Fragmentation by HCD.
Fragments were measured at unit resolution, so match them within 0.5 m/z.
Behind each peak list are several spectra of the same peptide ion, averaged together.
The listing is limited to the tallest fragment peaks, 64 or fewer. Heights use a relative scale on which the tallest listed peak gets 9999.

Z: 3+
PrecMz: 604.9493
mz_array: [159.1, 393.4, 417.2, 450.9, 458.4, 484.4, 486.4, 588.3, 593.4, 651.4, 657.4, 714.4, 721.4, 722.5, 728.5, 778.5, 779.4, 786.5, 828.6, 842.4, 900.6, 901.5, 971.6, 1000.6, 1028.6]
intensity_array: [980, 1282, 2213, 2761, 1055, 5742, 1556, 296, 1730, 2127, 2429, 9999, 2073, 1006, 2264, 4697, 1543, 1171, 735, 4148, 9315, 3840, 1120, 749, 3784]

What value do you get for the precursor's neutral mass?
That works out to 1811.826 Da: (m/z − 1.00728) × 3.

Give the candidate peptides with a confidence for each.
1. VRDLPFGDAGAGGDM[Oxidation]YR	0.99

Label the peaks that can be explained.
- y5, 657.4
- y6 +G, 714.4
- y8 +GA, 842.4
- b4, 484.4
- b6 +PF, 728.5
- b8 +GD, 900.6
- b8^2, 450.9
- b9 +A, 971.6
- b9^2, 486.4
- a10, 1000.6
- b7^2 or y7^2, 393.4
- b10 or y10, 1028.6
- b8 iso1, 901.5

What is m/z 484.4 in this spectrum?
Ion b4 is the peak at m/z 484.4: the first 4 residues (VRDL), charge 1+.

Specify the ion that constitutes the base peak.
The signal at m/z 714.4 is annotated y6: the last 6 residues (GGDMYR), charge 1+.

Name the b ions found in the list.
b4, b6, b8 and b9.